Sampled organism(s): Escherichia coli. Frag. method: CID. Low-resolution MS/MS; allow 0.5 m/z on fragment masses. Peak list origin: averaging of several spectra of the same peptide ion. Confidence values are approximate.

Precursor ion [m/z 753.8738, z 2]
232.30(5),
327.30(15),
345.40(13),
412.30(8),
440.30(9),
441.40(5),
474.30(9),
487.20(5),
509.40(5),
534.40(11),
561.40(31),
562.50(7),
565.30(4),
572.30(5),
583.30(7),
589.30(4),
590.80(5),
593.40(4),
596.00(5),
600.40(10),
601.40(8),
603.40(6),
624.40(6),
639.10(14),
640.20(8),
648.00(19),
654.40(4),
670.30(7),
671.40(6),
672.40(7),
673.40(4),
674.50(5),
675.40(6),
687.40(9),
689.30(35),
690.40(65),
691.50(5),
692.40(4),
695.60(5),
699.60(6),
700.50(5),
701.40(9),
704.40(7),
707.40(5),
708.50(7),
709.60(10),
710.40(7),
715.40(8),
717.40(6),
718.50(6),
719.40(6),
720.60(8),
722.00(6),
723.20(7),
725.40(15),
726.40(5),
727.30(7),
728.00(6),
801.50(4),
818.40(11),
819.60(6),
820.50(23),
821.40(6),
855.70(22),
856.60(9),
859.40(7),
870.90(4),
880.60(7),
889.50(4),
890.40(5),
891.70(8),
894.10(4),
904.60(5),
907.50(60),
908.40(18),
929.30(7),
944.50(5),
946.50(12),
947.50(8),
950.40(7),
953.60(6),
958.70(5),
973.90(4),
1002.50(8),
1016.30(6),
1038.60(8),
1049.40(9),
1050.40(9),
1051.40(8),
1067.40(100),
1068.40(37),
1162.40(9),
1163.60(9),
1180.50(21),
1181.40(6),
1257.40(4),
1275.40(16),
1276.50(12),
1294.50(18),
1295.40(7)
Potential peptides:
1) VINIC[Carbamidomethyl]SMQSELGR | secure, 99%
Molecular formula: C61H107N19O21S2
Theoretical neutral mass: 1505.7330 Da
Protein match: 5-keto-D-gluconate 5-reductase (idnO, P0A9P9)
Location: 140-152
Stretches of unproven order: V1-I2, G12-R13
Interpreted peaks:
232.30: y2
327.30: b3
345.40: y3 or y6^2+
412.30: a4
440.30: b4
474.30: y4
534.40: y9^2+
561.40: y5
562.50: y5 M+1
572.30: a5
583.30: b5-NH3
600.40: b5
648.00: y11^2+
670.30: b6-NH3
672.40: y6-NH3
687.40: b6
689.30: y6
801.50: b7-NH3
818.40: b7
819.60: b7 M+1
820.50: y7
821.40: y7 M+1
889.50: y8-H2O
890.40: y8-NH3
907.50: y8
908.40: y8 M+1
946.50: b8
947.50: b8 M+1
1049.40: y9-H2O
1050.40: y9-NH3
1051.40: y9-NH3 M+1
1067.40: y9
1068.40: y9 M+1
1162.40: b10
1180.50: y10
1181.40: y10 M+1
1275.40: b11
1276.50: b11 M+1
1294.50: y11
1295.40: y11 M+1